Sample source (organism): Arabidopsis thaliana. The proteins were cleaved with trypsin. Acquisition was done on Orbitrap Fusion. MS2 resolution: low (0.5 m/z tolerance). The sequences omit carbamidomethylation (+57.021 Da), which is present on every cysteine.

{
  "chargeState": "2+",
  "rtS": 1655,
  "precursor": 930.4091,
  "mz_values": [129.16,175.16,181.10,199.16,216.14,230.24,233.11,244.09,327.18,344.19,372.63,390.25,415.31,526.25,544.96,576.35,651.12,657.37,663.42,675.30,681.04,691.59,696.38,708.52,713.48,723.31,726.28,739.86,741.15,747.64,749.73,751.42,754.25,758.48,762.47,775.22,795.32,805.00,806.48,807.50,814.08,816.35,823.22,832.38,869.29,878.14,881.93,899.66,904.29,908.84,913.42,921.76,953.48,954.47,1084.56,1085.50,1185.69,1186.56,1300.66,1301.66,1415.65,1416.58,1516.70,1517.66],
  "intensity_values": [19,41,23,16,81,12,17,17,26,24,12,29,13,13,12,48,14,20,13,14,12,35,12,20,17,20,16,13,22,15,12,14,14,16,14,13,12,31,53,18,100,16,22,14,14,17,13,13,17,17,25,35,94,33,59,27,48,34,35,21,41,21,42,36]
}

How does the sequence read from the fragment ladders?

Neutral precursor mass: 1858.804 Da, from m/z 930.4091 at charge 2+.

Series: y; read from: C-terminus; start: water plus a proton (19.018):
y1 175.16: +156.14 = R
y3 390.25: +215.09 = a gap that could be K/Q + S, or N + T
y ion 576.35: +186.10 = a gap that could be W, or A + D, or E + G, or S + V
y ion 691.59: +115.24 = D
y ion 806.48: +114.89 = D
y ion 953.48: +147.00 = F
y ion 1084.56: +131.08 = M
y ion 1185.69: +101.13 = T
y ion 1300.66: +114.97 = D
y ion 1415.65: +114.99 = D
y ion 1516.70: +101.05 = T
Step from the final y ion to the whole peptide (MH+): 343.11 = residues left unassigned

Starting from a proton (1.007), the b series reads from the N-terminus:
b2 216.14: +215.13 = a gap that could be K/Q + S, or N + T
b3 344.19: +128.05 = K/Q
b ion 675.30: +331.11 = residues left unassigned

Putting the steps together: <215.13>(K/Q)TDDTMFDD<186.10><215.09>R. This is not a full sequence.

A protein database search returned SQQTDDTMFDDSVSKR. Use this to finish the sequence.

215.13 Da is SQ, whose residues add up to 215.091.
186.10 Da is SV, whose residues add up to 186.100.
215.09 Da is SK, whose residues add up to 215.127.
Total: 1858.800 Da calculated, 1858.804 Da from the precursor.

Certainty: high, 99%
Interpreted peaks: 175.16 (y1) | 199.16 (b2-NH3) | 216.14 (b2) | 327.18 (b3-NH3) | 344.19 (b3) | 390.25 (y3) | 576.35 (y5) | 651.12 (y11++) | 657.37 (b6-H2O) | 675.30 (b6) | 691.59 (y6) | 708.52 (y12++) | 806.48 (y7) | 807.50 (y7 isotope) | 814.08 (y14-H2O++) | 921.76 (p-H2O++) | 953.48 (y8) | 954.47 (y8 isotope) | 1084.56 (y9) | 1085.50 (y9 isotope) | 1185.69 (y10) | 1186.56 (y10 isotope) | 1300.66 (y11) | 1301.66 (y11 isotope) | 1415.65 (y12) | 1416.58 (y12 isotope) | 1516.70 (y13) | 1517.66 (y13 isotope)